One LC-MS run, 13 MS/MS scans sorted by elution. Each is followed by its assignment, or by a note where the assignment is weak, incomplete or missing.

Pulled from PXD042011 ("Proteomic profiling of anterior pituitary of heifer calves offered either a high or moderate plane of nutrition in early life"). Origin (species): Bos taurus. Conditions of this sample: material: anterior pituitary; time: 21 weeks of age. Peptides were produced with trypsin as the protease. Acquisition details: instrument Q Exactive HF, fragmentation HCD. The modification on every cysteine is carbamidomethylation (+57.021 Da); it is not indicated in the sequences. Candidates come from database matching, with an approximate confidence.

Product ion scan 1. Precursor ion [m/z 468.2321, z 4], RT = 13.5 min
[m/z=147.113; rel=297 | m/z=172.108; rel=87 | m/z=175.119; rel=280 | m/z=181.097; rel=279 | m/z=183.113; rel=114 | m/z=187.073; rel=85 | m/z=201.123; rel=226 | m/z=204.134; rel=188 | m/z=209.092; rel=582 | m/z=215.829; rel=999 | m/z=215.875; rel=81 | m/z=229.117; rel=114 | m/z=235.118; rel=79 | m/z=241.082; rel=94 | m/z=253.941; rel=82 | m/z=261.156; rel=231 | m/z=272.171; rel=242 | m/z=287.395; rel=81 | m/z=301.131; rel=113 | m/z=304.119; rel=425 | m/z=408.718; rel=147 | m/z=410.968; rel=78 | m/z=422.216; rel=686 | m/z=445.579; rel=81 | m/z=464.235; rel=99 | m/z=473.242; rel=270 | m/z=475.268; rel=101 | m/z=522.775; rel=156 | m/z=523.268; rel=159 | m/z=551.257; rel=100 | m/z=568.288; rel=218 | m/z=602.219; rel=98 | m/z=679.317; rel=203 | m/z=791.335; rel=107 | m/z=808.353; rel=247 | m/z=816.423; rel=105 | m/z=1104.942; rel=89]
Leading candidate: EPGREQEVEGDRQVGGK - fairly confident, 90%
Calculated mass: 1868.8977 Da
Precursor mass error: +0.9 ppm
Interpreted peaks: 147.113: y1; 187.073: EG internal; 201.123: EV-CO internal; 204.134: y2; 209.092: b2-H2O; 229.117: EV internal; 261.156: y3; 408.718: y8++; 422.216: b4-H2O; 464.235: y9-H2O++; 473.242: y9++; 522.775: y10++; 551.257: b5-H2O; 679.317: b6-H2O; 808.353: b7-H2O; 816.423: y8

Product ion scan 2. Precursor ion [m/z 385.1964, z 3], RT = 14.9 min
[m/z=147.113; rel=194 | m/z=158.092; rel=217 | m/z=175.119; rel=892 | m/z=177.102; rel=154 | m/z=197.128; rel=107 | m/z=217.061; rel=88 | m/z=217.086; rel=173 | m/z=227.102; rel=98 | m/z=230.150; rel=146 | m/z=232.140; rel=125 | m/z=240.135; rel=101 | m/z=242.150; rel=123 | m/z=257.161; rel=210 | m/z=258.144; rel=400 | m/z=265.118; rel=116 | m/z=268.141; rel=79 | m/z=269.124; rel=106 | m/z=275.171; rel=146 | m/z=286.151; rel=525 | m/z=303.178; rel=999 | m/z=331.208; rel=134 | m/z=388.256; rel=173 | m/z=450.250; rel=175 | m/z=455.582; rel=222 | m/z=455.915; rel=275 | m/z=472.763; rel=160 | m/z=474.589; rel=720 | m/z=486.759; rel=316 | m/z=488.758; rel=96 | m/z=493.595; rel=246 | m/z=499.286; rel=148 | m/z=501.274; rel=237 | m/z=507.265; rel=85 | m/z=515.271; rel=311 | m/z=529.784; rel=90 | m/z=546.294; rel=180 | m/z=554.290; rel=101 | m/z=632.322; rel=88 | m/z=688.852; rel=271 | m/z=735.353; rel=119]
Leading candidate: TKYEDEIQK - fairly confident, 90%
Calculated mass: 1152.5663 Da
Precursor mass error: +1.0 ppm
Interpreted peaks: 147.113: y1; 230.150: b2; 257.161: y2-H2O; 258.144: y2-NH3; 275.171: y2; 388.256: y3; 499.286: y4-H2O; 632.322: y5

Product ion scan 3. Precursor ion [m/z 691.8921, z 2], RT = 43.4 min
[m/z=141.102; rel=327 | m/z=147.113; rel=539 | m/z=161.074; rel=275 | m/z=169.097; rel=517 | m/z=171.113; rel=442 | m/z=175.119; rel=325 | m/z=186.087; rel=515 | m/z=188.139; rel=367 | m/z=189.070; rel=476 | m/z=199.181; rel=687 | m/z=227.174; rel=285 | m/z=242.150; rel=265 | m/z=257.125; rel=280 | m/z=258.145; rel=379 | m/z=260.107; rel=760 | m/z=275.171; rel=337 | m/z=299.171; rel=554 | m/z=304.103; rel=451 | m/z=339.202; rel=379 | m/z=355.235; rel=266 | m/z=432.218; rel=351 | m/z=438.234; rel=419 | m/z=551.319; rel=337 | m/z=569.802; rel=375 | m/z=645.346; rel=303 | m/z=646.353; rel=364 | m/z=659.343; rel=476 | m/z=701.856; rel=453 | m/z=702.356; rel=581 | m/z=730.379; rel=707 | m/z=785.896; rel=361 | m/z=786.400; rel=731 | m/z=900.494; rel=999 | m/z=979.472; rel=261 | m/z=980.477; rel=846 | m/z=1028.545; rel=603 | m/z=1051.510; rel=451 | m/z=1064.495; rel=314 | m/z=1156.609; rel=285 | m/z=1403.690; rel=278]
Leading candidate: LLQQGLAQVEAGR - confident, 99%
Calculated mass: 1381.7678 Da
Precursor mass error: +1.4 ppm
Interpreted peaks: 175.119: y1; 199.181: a2; 227.174: b2; 242.150: GLA internal; 299.171: QGL internal; 355.235: b3; 432.218: y4; 569.802: y11-H2O++; 659.343: y6; 730.379: y7; 900.494: y9; 1028.545: y10; 1156.609: y11

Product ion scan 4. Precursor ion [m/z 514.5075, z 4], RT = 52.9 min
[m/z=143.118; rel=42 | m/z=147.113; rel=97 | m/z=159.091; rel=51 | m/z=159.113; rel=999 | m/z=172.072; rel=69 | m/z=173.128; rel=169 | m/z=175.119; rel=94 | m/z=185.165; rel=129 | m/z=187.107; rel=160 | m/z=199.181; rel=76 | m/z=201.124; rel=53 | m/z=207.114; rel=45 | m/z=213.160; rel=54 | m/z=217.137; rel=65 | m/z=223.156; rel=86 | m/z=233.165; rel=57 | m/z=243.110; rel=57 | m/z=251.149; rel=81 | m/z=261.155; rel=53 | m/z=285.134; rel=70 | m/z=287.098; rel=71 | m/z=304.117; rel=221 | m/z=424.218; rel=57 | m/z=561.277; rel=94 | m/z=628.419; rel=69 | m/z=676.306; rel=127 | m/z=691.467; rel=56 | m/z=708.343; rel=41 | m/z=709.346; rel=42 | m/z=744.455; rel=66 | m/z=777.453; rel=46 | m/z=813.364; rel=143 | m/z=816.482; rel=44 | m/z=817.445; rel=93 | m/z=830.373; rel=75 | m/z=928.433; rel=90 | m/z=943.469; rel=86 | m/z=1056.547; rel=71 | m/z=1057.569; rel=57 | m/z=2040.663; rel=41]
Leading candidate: SVMLDRAENLLHDHYGGK - fairly confident, 90%
Calculated mass: 2054.0004 Da
Precursor mass error: +0.3 ppm
Interpreted peaks: 147.113: y1; 159.113: a2; 187.107: b2; 223.156: LH-CO internal; 251.149: LH internal; 261.155: y3; 424.218: y4; 561.277: y5; 676.306: y6; 813.364: y7

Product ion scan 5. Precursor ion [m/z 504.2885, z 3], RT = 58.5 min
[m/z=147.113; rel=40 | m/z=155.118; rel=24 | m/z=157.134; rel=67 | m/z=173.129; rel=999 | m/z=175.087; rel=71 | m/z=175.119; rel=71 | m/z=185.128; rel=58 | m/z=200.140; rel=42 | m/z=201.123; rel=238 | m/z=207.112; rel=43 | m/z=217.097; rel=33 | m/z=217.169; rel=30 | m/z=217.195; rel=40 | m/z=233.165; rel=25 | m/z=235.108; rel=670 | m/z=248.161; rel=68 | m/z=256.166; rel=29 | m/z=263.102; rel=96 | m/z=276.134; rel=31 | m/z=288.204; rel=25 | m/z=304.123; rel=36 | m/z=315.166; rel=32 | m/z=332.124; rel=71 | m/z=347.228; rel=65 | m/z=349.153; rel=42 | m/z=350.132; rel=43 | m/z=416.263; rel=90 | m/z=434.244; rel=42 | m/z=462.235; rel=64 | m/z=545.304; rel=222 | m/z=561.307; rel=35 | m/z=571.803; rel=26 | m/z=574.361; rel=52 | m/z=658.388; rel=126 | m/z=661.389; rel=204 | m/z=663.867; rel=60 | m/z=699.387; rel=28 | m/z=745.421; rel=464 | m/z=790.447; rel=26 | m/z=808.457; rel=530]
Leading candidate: LAALTAADRVPWAR - fairly confident, 90%
Calculated mass: 1509.8416 Da
Precursor mass error: +1.4 ppm
Interpreted peaks: 157.134: a2; 175.119: y1; 185.128: b2; 256.166: b3; 571.803: y10++; 663.867: y12++; 699.387: y13++

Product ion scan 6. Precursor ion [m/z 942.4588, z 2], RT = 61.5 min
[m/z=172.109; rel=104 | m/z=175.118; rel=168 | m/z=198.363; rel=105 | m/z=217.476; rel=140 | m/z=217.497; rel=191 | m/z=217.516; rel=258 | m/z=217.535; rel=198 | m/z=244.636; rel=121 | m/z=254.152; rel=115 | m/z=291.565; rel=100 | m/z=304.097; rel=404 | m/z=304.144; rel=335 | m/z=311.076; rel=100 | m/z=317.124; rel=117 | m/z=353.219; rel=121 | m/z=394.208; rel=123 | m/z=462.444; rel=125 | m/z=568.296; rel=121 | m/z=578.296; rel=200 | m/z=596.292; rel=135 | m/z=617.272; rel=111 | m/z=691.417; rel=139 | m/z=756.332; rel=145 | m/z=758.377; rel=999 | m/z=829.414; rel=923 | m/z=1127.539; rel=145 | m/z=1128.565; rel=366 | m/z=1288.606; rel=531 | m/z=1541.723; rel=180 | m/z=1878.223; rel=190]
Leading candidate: VGEGPGVCWLAPEQTAGR - fairly confident, 90%
Calculated mass: 1882.8996 Da
Precursor mass error: +1.8 ppm
Interpreted peaks: 175.118: y1; 317.124: GVC internal; 578.296: b7-H2O; 596.292: b7; 756.332: b8; 758.377: y7; 829.414: y8; 1128.565: y10; 1288.606: y11

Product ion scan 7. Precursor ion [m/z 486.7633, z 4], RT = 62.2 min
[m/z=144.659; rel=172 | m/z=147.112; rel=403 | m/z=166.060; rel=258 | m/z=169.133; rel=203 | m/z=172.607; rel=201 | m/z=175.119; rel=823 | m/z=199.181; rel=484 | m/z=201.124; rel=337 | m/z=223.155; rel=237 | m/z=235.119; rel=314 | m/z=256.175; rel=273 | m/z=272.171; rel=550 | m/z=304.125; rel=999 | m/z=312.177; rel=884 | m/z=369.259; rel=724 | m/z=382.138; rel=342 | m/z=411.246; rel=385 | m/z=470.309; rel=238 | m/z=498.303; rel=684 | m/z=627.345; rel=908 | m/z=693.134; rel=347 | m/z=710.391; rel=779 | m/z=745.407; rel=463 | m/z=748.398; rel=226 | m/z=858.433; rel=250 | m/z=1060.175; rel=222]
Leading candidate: RVLEEIDEHIGELVHR - confident, 99%
Calculated mass: 1943.0225 Da
Precursor mass error: +0.8 ppm
Interpreted peaks: 175.119: y1; 256.175: b2; 312.177: y2; 369.259: b3; 382.138: DEH internal; 411.246: y3; 470.309: a4; 498.303: b4; 627.345: b5; 710.391: y6

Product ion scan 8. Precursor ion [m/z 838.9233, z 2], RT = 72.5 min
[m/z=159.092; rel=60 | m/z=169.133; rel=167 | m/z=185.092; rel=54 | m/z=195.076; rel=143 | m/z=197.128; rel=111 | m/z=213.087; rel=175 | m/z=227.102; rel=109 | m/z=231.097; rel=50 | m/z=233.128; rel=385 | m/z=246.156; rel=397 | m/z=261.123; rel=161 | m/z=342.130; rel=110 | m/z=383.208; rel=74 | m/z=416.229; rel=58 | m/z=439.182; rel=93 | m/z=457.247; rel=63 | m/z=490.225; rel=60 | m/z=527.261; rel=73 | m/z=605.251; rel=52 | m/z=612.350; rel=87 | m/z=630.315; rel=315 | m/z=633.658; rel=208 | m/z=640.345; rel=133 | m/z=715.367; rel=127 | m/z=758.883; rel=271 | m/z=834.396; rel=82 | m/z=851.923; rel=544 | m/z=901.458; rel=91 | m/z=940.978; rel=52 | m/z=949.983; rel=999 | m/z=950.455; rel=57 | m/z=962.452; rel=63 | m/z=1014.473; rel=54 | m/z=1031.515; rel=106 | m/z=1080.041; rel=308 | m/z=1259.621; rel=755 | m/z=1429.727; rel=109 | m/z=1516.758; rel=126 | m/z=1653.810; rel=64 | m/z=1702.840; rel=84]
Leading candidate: ETFQNIFLDVSHAR - tentative, 60% / none of these - tentative, 40%
Interpreted peaks: 213.087: b2-H2O; 231.097: b2; 246.156: y2; 383.208: y3; 715.367: y12-NH3++; 1429.727: y12-NH3

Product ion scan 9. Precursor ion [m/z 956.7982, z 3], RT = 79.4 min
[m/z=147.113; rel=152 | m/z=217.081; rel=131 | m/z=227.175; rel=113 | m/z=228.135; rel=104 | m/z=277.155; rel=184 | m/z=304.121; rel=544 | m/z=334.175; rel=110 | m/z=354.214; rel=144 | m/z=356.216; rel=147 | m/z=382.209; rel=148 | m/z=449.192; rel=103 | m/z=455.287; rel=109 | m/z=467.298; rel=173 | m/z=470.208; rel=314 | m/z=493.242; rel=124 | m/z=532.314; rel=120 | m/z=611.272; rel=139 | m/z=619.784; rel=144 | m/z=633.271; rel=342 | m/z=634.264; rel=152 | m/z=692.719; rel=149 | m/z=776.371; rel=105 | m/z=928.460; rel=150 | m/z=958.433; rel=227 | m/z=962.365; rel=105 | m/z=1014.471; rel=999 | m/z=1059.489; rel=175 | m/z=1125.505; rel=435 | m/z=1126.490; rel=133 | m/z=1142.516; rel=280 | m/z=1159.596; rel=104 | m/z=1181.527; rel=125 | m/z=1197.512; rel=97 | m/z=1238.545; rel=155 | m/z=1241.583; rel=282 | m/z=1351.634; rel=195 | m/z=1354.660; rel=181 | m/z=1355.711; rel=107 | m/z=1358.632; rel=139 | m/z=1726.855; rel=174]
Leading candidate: SLGPHSCSANGLGLYLVQGPNLYCYK - fairly confident, 90%
Calculated mass: 2867.3735 Da
Precursor mass error: -0.2 ppm
Interpreted peaks: 147.113: y1; 277.155: LY internal; 334.175: GLY internal; 382.209: VQGP internal; 449.192: b9++; 470.208: y3; 611.272: b13-NH3++; 619.784: b13++; 633.271: y4; 1014.471: y8; 1125.505: y9-NH3; 1142.516: y9; 1181.527: b12; 1238.545: b13; 1241.583: y10; 1351.634: b14; 1354.660: y11; 1726.855: b17
Probable second peptide in the scan: IIEVVDAIMTTAQSHQR [z=2] - 227.175: b2; 356.216: b3; 455.287: b4; 928.460: y8; 1059.489: y9; 1358.632: y12

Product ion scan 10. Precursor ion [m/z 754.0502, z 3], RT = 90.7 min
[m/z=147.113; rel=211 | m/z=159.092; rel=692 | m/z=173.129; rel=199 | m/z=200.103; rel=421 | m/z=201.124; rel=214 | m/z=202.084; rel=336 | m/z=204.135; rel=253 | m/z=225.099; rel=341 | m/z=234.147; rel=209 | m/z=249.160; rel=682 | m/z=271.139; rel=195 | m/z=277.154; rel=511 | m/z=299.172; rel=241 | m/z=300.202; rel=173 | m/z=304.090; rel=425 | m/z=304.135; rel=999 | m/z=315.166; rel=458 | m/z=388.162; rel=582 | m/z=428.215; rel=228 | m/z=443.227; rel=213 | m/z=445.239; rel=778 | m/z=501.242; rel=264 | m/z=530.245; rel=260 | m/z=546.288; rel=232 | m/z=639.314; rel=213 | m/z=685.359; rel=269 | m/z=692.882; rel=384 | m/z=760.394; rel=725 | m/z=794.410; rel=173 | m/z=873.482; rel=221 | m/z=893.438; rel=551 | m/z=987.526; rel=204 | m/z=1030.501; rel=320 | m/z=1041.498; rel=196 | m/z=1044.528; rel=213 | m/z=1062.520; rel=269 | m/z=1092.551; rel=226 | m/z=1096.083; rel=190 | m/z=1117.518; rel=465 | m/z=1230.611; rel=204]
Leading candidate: GAAVAFLNDEVWNLSNVQQGK - fairly confident, 90%
Calculated mass: 2259.1284 Da
Precursor mass error: +0.2 ppm
Interpreted peaks: 147.113: y1; 159.092: immonium W; 200.103: b3; 204.135: y2; 299.172: b4; 315.166: y3-NH3; 443.227: y4-NH3; 760.394: y7; 873.482: y8; 987.526: y9

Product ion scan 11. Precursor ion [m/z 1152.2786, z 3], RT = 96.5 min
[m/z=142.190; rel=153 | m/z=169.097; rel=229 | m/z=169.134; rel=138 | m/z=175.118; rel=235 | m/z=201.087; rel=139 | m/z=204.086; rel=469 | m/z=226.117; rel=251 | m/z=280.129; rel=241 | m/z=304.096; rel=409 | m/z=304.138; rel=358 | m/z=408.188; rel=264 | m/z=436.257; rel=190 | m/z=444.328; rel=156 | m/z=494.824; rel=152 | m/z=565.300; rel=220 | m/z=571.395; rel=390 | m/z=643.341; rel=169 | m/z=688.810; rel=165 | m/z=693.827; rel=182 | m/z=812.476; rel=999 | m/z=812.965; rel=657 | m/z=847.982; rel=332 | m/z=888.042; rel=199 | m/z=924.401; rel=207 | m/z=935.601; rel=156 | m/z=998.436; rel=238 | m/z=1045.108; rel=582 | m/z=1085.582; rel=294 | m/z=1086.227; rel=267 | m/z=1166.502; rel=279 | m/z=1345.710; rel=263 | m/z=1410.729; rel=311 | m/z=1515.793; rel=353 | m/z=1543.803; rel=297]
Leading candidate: EAPAGPLEEDDLEPLALAPPPAPRPPQDLIGLR - fairly confident, 90%
Calculated mass: 3453.8144 Da
Precursor mass error: -0.1 ppm
Interpreted peaks: 175.118: y1; 201.087: b2; 226.117: PAG internal; 280.129: b3-H2O; 408.188: b5-H2O; 571.395: y5; 812.476: y15++; 847.982: y16++; 1045.108: y20++; 1085.582: y31+++; 1345.710: y25++; 1543.803: y29++

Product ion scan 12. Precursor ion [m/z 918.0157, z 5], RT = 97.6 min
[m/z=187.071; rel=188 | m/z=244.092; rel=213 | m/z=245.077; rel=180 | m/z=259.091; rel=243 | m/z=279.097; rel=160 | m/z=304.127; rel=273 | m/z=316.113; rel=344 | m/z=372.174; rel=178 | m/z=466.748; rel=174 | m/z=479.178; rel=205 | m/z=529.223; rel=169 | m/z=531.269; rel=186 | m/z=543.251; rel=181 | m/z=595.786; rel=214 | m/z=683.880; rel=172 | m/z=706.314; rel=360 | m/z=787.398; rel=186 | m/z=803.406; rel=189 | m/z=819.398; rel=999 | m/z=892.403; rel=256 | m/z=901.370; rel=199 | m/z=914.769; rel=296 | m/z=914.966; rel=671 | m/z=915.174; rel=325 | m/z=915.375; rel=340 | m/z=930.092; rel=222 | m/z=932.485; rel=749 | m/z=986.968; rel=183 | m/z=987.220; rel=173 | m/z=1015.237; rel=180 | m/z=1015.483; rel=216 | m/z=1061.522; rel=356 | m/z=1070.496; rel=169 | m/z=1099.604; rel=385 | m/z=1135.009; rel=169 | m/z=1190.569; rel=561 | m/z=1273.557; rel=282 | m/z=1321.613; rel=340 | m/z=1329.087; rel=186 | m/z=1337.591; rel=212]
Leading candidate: DRAEAYLIEEMYDEAIQDYETAQEHNENDQQIREGLEK - tentative, 60% / none of these - tentative, 40%
Interpreted peaks: 187.071: EG internal; 244.092: QD internal; 245.077: DE internal; 259.091: EE internal; 279.097: YD internal; 316.113: DEA internal; 372.174: IEE internal; 466.748: b8++; 479.178: YDEA internal; 531.269: b9++; 543.251: b5; 595.786: b10++; 706.314: b6; 819.398: b7; 932.485: b8; 1061.522: b9; 1190.569: b10; 1273.557: y21++; 1321.613: b11; 1329.087: y22-NH3++; 1337.591: y22++

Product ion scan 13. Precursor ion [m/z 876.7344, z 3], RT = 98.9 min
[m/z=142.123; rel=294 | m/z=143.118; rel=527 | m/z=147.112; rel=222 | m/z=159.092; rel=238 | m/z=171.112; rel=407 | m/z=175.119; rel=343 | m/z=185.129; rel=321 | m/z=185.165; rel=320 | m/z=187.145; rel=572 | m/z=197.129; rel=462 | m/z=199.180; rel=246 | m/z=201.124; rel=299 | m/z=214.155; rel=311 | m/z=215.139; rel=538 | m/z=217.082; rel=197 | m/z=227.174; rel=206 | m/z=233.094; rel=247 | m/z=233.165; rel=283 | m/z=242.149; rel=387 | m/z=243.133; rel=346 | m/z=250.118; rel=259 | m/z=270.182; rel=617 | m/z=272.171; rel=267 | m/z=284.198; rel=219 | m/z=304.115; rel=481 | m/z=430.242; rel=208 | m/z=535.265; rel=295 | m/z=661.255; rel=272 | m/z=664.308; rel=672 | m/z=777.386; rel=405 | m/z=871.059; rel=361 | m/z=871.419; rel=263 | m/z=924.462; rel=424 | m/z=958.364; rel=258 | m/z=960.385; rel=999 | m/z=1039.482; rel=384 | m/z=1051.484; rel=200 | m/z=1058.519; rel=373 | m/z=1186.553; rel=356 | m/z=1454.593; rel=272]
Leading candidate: QLEDEDGSRDSPLFDFIESCLR - fairly confident, 90%
Calculated mass: 2627.1810 Da
Precursor mass error: +0.2 ppm
Interpreted peaks: 175.119: y1; 214.155: a2; 242.149: b2; 535.265: y4; 664.308: y5; 777.386: y6; 871.059: precursor-NH3+++; 924.462: y7; 1039.482: y8; 1186.553: y9